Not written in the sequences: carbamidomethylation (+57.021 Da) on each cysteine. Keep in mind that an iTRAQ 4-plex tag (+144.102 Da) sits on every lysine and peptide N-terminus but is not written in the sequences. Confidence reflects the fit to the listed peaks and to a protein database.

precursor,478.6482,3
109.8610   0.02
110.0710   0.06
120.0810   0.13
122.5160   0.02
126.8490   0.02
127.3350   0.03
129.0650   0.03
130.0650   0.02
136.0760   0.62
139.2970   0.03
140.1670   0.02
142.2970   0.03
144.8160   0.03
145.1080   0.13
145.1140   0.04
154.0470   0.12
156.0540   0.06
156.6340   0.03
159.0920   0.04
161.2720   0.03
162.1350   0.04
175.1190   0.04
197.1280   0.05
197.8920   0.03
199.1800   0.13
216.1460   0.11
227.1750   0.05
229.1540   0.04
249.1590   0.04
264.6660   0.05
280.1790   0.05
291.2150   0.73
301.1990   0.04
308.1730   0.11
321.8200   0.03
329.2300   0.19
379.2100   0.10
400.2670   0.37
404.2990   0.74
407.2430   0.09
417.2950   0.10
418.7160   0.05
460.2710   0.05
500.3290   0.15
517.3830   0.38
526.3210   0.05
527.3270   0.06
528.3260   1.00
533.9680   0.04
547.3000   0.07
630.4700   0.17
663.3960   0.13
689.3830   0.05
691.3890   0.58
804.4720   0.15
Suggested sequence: ALAQYLLLLK - 0.99
Chemical formula: C64[13C]6H120N14[15N]2O15 | Precursor mass error: -2.3 ppm | Intensity explained: 74% | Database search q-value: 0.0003 | Organism: Mus musculus | Observed mass: 1432.923 Da
Peak assignments:
109.8610   0.02 = unknown
110.0710   0.06 = unknown
120.0810   0.13 = unknown
122.5160   0.02 = unknown
126.8490   0.02 = unknown
127.3350   0.03 = unknown
129.0650   0.03 = unknown
130.0650   0.02 = unknown
136.0760   0.62 = imm(Y)
139.2970   0.03 = unknown
140.1670   0.02 = unknown
142.2970   0.03 = unknown
144.8160   0.03 = unknown
145.1080   0.13 = cleaved tag
145.1140   0.04 = unknown
154.0470   0.12 = unknown
156.0540   0.06 = unknown
156.6340   0.03 = unknown
159.0920   0.04 = unknown
161.2720   0.03 = unknown
162.1350   0.04 = unknown
175.1190   0.04 = unknown
197.1280   0.05 = unknown
197.8920   0.03 = unknown
199.1800   0.13 = int(LL-28)
216.1460   0.11 = b1
227.1750   0.05 = int(LL)
229.1540   0.04 = unknown
249.1590   0.04 = unknown
264.6660   0.05 = unknown
280.1790   0.05 = unknown
291.2150   0.73 = y1
301.1990   0.04 = unknown
308.1730   0.11 = unknown
321.8200   0.03 = unknown
329.2300   0.19 = b2
379.2100   0.10 = unknown
400.2670   0.37 = b3
404.2990   0.74 = y2
407.2430   0.09 = unknown
417.2950   0.10 = unknown
418.7160   0.05 = unknown
460.2710   0.05 = unknown
500.3290   0.15 = a4
517.3830   0.38 = y3
526.3210   0.05 = unknown
527.3270   0.06 = unknown
528.3260   1.00 = b4
533.9680   0.04 = unknown
547.3000   0.07 = unknown
630.4700   0.17 = y4
663.3960   0.13 = a5
689.3830   0.05 = unknown
691.3890   0.58 = b5
804.4720   0.15 = b6

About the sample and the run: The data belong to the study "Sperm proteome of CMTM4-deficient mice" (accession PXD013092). Source organism: Mus musculus. Sample conditions: material: sperm; itraq mix: Cmtm4 knockout and wild type. Proteins were cut into peptides with trypsin. Which instrument? Q Exactive.